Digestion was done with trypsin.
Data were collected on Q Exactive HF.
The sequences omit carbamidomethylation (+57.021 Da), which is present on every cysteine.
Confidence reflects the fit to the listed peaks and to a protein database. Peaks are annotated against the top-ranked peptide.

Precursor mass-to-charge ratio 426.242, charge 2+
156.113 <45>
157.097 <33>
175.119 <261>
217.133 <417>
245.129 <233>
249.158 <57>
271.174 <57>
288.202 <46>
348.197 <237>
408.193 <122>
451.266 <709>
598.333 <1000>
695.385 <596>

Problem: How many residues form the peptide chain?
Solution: Length: 7 residues.

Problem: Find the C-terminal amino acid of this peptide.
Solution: R (arginine).

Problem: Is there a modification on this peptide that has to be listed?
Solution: No.

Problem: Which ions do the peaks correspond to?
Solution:
175.119  y1
288.202  y2
451.266  y3
598.333  y4
695.385  y5
348.197  y5 2+
157.097  b2
271.174  y2-NH3
217.133  int PF-CO
245.129  int PF
408.193  int PFY

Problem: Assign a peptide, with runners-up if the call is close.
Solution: {"GVPFYLR": "secure, 99%"}

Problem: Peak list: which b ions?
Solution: b2.